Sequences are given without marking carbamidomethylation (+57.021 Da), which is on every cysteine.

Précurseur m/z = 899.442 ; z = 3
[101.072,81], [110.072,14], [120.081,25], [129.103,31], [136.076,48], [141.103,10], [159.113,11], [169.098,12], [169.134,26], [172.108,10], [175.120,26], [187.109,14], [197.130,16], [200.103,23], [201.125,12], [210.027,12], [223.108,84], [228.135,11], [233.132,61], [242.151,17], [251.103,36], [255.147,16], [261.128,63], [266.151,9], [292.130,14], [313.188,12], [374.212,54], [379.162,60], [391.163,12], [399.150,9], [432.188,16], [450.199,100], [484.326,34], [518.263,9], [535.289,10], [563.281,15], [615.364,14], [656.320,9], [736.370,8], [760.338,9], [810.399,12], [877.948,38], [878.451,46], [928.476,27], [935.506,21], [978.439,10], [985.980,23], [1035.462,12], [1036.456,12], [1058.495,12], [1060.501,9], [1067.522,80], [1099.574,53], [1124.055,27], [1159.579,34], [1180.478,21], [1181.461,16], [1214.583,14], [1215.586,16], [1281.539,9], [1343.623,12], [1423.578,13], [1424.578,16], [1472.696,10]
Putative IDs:
#1 SYQAIYDTPSVKEDPSNWMPVLR	almost certain, 99%
PTMs: none
Theoretical neutral mass: 2695.2952 Da
Cleavages seen: 14 of 22
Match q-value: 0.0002
Observed mass: 2695.304 Da
Ions assigned: y1 = 175.120 | y4 = 484.326 | y5 = 615.364 | y9 = 1099.574 | y10 = 1214.583 | y11 = 1343.623 | y12^2 = 736.370 | y15^2 = 877.948 | y16^2 = 928.476 | y17^2 = 985.980 | y18^2 = 1067.522 | y19^2 = 1124.055 | y20^2 = 1159.579 | b2 = 251.103 | b3 = 379.162 | b4 = 450.199 | b5 = 563.281 | b4-H2O = 432.188 | a2 = 223.108 | a5 = 535.289 | internal-SV-CO = 159.113 | internal-SV-H2O = 169.098 | internal-PV-CO = 169.134 | internal-QA-CO = 172.108 | internal-SV = 187.109 | internal-PV = 197.130 | internal-QA = 200.103 | internal-YQ = 292.130 | internal-QAI = 313.188 | imm(Q) = 101.072 | imm(Y) = 136.076 | y15^2+i = 878.451 | y10+i = 1215.586

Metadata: This one is from Marchantia polymorpha. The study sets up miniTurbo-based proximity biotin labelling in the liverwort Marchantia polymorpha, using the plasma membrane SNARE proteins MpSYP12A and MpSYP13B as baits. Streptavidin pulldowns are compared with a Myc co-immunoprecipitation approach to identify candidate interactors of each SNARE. The proteins were cleaved with trypsin. Note that the data were acquired on Q Exactive with HCD fragmentation.